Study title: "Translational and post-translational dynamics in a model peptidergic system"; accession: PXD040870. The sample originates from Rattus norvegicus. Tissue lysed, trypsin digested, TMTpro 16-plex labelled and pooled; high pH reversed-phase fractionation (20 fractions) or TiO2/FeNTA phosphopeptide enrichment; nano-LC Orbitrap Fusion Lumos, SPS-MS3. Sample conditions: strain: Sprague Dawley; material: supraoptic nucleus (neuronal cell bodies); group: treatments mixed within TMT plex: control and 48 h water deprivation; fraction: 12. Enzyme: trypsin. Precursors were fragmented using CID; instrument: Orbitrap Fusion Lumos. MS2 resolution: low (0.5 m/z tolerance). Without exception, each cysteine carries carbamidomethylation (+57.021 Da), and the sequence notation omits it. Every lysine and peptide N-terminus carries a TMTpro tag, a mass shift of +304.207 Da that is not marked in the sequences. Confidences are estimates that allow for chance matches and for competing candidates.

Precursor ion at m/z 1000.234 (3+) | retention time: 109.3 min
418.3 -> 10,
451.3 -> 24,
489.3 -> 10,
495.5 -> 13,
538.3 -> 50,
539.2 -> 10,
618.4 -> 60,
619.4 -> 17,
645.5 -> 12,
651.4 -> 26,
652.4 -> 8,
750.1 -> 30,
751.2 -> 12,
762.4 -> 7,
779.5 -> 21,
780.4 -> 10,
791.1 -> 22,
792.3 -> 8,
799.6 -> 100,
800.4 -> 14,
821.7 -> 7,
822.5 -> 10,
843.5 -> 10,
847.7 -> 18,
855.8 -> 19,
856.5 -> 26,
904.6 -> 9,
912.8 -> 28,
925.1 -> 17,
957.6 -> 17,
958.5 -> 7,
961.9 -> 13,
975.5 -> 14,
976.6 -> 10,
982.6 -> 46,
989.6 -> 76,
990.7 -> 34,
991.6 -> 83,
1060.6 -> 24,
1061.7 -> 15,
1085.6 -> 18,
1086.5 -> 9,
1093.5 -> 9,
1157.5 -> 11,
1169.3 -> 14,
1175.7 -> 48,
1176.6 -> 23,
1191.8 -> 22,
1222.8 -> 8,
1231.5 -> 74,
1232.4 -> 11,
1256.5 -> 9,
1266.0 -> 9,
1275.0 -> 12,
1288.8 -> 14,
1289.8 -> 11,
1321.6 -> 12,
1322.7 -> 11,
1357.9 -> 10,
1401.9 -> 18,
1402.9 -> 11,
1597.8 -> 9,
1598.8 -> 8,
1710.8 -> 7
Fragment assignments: 418.3: b(1) | 451.3: y(1) | 489.3: b(2) | 495.5: y(6)(2+) | 538.3: y(2) | 539.2: y(2) M+1 | 618.4: b(3) | 619.4: b(3) M+1 | 651.4: y(3) | 652.4: y(3) M+1 | 750.1: b(11)(2+) | 762.4: y(4)-NH3 | 779.5: y(4) | 780.4: y(4) M+1 | 799.6: b(12)(2+) | 843.5: b(5) | 912.8: b(14)(2+) | 957.6: b(6) or y(15)(2+) | 989.6: y(6) | 990.7: y(6) M+1 | 1060.6: y(7) | 1061.7: y(7) M+1 | 1085.6: b(7) | 1086.5: b(7) M+1 | 1175.7: y(8) | 1176.6: y(8) M+1 | 1231.5: b(20)(2+) | 1256.5: b(9) | 1275.0: b(21)(2+) | 1288.8: y(9) | 1289.8: y(9) M+1 | 1401.9: y(10) | 1402.9: y(10) M+1 | 1597.8: b(12) | 1598.8: b(12) M+1 | 1710.8: b(13)
Plausible peptides:
  LAEPQNQGNNQVLLDAPIQLSK - confident
Calculated mass: 2997.6744 Da
Matched intensity: 65%
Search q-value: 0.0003
From protein: ATP-binding cassette sub-family F member 3 (Abcf3, Q66H39)
Residues: 74-95
Organism: Rattus norvegicus
Neutral mass: 2997.680 Da
Residues whose order the peaks leave open: P4-Q5, N6-Q7, G8-N9, N10-Q11, P17-I18